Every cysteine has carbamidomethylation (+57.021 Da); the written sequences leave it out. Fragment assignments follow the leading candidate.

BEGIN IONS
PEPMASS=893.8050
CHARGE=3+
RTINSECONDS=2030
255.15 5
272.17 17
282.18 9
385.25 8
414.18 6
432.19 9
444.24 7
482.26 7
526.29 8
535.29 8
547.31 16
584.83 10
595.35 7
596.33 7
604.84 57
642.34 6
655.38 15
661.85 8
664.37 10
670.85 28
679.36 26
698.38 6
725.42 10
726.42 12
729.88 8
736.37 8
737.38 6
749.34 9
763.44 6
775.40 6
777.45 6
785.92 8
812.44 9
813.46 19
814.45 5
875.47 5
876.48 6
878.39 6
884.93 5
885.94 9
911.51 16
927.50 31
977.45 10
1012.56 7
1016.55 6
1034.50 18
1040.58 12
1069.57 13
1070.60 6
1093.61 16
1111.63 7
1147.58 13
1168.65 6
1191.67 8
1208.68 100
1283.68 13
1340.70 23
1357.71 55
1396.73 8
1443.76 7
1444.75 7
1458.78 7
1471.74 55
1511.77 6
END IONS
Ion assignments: y2 +RP = 272.17, y3 +L = 385.25, y6 +GNV = 655.38, y7 +A = 726.42, y8 +S = 813.46, y9 +N = 927.50, y10 +L = 1040.58, y11 +A = 1111.63, y12 +P = 1208.68, y12++ = 604.84, y14 +GM = 1396.73, y15 +D = 1511.77, b3 +TWR = 444.24, b6 +PAL = 725.42, b7 +S = 812.44, b8 +V = 911.51, b9 +T = 1012.56, b10 +G = 1069.57, b10++ = 535.29, b11 +V = 1168.65, b11++ = 584.83, b12 +D = 1283.68, b12++ = 642.34, b13 +G = 1340.70, b13++ = 670.85, b14 +M = 1471.74, b14++ = 736.37, y2-NH3 = 255.15, y11-H2O = 1093.61, y11-H2O++ = 547.31, y12-NH3++ = 596.33, b10-H2O++ = 526.29, b13-H2O++ = 661.85, int PAL = 282.18
Candidate peptides: {"TWRPALSVTGVDGMPALNSAGNVLRP": 0.99}
Modifications: none | Chemical formula: C117H191N35O35S | Theoretical neutral mass: 2678.3963 Da | Mass error: -1.1 ppm | Share of listed intensity explained: 66% | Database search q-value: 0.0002 | Protein's organism: Myxococcus xanthus | Order not shown by the fragments: T1-R3, P4-L6, G21-V23, R25-P26

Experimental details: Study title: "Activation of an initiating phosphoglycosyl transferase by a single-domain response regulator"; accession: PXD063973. The sample derives from Myxococcus xanthus DK 1622. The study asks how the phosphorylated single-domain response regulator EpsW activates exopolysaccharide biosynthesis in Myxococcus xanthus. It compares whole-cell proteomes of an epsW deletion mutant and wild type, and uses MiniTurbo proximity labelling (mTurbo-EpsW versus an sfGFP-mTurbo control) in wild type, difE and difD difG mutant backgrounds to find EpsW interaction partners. The sample: strain: DK1622 background; material: cells. Digestion protease: trypsin. The peptide ions were fragmented by HCD; the mass spectrometer was Orbitrap Exploris 480.